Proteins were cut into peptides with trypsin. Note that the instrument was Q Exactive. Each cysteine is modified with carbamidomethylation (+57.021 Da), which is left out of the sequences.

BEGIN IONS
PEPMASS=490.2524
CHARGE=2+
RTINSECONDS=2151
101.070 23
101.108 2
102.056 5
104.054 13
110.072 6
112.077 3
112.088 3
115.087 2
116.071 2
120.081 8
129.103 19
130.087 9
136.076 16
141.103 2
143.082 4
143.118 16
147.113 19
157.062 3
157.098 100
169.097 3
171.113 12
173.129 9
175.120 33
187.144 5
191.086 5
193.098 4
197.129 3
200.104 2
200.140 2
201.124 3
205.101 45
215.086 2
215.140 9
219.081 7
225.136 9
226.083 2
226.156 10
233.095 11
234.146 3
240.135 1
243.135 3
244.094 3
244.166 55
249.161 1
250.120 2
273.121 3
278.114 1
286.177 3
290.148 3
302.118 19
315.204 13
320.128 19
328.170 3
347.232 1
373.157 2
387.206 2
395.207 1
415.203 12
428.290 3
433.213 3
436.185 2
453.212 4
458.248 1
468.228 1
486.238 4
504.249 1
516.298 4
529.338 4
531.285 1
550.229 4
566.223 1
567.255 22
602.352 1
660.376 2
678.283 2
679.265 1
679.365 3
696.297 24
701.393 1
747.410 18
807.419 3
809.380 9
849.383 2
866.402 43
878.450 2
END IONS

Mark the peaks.
- 147.113: y1+
- 244.166: y2+
- 315.204: y3+
- 428.290: y4+
- 529.338: y5+
- 660.376: y6+
- 747.410: y7+
- 878.450: y8+
- 233.095: b2+
- 320.128: b3+
- 129.103: y1-H2O+
- 130.087: y1-NH3+
- 226.156: y2-H2O+
- 215.086: b2-H2O+
- 302.118: b3-H2O+
- 205.101: a2+
- 286.177: internal TLA
- 433.213: internal SMTL
- 101.108: imm. K
- 104.054: imm. M

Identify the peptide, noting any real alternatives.
TMSMTLAPK (confidence 0.99)

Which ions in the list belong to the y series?
y1, y2, y3, y4, y5, y6, y7 and y8.